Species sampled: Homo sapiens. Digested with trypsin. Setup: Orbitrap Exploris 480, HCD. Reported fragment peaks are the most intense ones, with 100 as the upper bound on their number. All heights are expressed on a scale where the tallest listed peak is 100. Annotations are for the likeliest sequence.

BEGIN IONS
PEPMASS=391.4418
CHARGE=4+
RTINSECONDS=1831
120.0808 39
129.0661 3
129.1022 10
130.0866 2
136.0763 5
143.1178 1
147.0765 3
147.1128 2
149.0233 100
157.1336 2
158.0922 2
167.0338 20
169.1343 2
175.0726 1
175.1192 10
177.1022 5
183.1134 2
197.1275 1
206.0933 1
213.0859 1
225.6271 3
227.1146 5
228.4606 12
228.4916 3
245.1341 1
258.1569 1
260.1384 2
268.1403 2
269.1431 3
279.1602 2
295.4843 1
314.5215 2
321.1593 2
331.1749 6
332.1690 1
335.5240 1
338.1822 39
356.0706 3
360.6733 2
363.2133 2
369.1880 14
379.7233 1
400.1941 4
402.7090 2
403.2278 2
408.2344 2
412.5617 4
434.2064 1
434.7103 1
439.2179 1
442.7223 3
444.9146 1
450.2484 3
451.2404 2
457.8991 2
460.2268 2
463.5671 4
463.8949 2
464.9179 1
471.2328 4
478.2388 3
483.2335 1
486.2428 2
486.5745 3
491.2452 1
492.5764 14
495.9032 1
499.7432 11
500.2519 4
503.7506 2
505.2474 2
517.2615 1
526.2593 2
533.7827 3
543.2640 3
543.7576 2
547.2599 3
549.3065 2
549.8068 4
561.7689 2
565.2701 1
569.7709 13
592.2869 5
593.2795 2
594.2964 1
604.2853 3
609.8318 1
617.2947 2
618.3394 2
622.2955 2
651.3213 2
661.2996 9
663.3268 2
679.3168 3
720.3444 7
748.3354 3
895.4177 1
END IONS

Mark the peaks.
[(175.1192, "y1"), (338.1822, "y2"), (369.1880, "y6++"), (442.7223, "y7++"), (295.4843, "y7+++"), (471.2328, "y8++"), (499.7432, "y9++"), (543.2640, "y10++"), (463.5671, "y12+++"), (492.5764, "y13+++"), (175.0726, "b2"), (331.1749, "b3"), (478.2388, "b4"), (565.2701, "b5"), (622.2955, "b6"), (679.3168, "b7"), (158.0922, "y1-NH3"), (321.1593, "y2-NH3"), (592.2869, "y4-NH3"), (663.3268, "y5-NH3"), (720.3444, "y6-NH3"), (360.6733, "y6-NH3++"), (434.2064, "y7-NH3++"), (460.2268, "b4-H2O"), (547.2599, "b5-H2O"), (604.2853, "b6-H2O"), (661.2996, "b7-H2O"), (147.0765, "a2"), (450.2484, "a4"), (594.2964, "a6"), (651.3213, "a7"), (129.0661, "int. GA"), (400.1941, "int. GARD"), (120.0808, "F immonium"), (136.0763, "Y immonium"), (434.7103, "y7-NH3++ iso1")]

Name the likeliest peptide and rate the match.
SSRFSGGFGARDYR (very strong)

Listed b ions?
b2, b3, b4, b5, b6 and b7.

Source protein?
ATP-dependent RNA helicase DDX3X (DDX3X, O00571), residues 590 to 603.

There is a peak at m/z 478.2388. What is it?
m/z: 478.2388 | Ion: b4 | Description: the first 4 residues (SSRF), charge 1+